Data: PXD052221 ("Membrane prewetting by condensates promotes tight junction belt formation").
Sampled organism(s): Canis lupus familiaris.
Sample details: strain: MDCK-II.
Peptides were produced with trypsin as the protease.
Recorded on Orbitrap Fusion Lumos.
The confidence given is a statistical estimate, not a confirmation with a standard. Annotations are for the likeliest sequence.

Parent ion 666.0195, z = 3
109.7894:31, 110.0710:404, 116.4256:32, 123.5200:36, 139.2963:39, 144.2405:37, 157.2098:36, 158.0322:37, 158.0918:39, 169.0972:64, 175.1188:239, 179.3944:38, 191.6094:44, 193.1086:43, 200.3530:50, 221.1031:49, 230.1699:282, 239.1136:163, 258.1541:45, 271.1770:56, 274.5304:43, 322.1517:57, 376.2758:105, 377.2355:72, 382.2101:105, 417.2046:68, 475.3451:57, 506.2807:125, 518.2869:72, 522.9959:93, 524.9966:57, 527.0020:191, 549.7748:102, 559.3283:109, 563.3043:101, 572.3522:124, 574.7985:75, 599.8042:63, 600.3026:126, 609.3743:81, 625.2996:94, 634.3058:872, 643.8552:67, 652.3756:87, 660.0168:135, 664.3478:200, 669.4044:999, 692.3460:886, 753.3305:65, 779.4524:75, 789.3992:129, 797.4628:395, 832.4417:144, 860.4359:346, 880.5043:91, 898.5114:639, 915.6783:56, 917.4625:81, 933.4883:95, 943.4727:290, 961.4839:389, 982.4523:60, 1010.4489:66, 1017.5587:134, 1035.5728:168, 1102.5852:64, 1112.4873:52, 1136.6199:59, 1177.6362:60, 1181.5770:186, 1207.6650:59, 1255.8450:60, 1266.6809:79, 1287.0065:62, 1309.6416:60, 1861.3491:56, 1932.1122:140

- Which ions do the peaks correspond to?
  y1 +R 175.1188 | y5 572.3522 | y6 +P 669.4044 | y7 +Q 797.4628 | y8 +T 898.5114 | y9 +H 1035.5728 | y9++ 518.2869 | y10 +T 1136.6199 | y11 +A 1207.6650 | b1 +(+229.16)-F 377.2355 | b2 +E 506.2807 | b3 +G 563.3043 | b4 +E 692.3460 | b5 +P 789.3992 | b6 +A 860.4359 | b7 +T 961.4839 | b8++ +H 549.7748 | b9++ +T 600.3026 | y1-NH3 158.0918 | y2-NH3 271.1770 | y6-NH3 652.3756 | y8-H2O 880.5043 | y9-H2O 1017.5587 | y12-H2O++ 643.8552 | b7-H2O 943.4727 | b9-H2O 1181.5770 | b10-H2O 1309.6416 | a4 664.3478 | a6 832.4417 | a7 933.4883 | p-H2O+++ 660.0168 | internal-PA 169.0972 | internal-TH-H2O 221.1031 | internal-TH 239.1136 | internal-QPGV 382.2101 | imm. H 110.0710 | tag ion 230.1699

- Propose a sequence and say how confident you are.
  (+229.16)-FEGEPATHTQPGVQLR
Probability: 99%

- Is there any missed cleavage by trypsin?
  Zero missed sites.